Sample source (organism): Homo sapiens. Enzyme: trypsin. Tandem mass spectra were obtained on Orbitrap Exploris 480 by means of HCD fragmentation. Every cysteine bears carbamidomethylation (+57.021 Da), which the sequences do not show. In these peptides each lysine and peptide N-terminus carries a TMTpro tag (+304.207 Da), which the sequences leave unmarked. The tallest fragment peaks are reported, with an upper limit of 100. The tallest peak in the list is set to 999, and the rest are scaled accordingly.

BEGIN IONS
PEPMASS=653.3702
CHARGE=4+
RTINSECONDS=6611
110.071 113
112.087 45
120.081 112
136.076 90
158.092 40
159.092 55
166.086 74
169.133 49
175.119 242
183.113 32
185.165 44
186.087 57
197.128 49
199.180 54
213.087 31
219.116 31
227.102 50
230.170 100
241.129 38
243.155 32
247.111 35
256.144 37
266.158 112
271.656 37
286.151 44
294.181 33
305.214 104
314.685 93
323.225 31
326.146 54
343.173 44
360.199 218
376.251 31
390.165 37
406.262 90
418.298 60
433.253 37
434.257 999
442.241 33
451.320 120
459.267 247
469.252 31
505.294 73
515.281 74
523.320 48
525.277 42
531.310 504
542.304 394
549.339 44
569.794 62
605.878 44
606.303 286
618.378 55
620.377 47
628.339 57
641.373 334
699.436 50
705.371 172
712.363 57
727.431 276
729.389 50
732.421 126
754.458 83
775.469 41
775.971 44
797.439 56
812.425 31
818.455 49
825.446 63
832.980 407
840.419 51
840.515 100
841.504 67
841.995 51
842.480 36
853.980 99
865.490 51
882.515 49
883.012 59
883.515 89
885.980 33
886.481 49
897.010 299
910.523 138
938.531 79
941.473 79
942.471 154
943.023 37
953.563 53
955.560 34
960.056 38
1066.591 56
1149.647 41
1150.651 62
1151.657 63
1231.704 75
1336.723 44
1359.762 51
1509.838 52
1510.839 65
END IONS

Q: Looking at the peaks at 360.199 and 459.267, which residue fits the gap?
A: Subtraction gives 99.068, which matches the residue mass of valine (V) (99.068).

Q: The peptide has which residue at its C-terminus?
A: Arginine, symbol R.

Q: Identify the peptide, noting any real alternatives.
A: EPPVLITRPLEDQLVM[+15.9949]VGQR
Estimated probability: 99%

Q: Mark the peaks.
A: 175.12 = y1, 360.20 = y3, 459.27 = y4, 606.30 = y5, 705.37 = y6, 818.46 = y7, 885.98 = y15^2, 434.26 = b1, 531.31 = b2, 727.43 = b4, 840.52 = b5, 605.88 = b8^2, 775.47 = b11^2, 832.98 = b12^2, 897.01 = b13^2, 158.09 = y1-17, 286.15 = y2-17, 343.17 = y3-17, 442.24 = y4-17, 542.30 = y5-64, 641.37 = y6-64, 754.46 = y7-64, 882.52 = y8-64, 1336.72 = y12-64, 853.98 = y15-64^2, 406.26 = a1, 699.44 = a4, 169.13 = int PV-28, 186.09 = int GQ, 197.13 = int PV, 219.12 = int VM[+15.9949]-28, 247.11 = int VM[+15.9949], 294.18 = int PPV, 112.09 = R-17 immonium, 305.21 = cleaved tag, 775.97 = b11^2 isotope, 886.48 = y15^2 isotope

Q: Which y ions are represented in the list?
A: y1, y3, y4, y5, y6, y7 and y15.

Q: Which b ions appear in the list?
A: b1, b2, b4, b5, b8, b11, b12 and b13.

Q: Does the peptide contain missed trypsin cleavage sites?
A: Missed cleavages: none.

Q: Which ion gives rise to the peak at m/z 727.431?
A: m/z 727.431 is identified as b4, representing the first 4 residues (EPPV), charge 1+.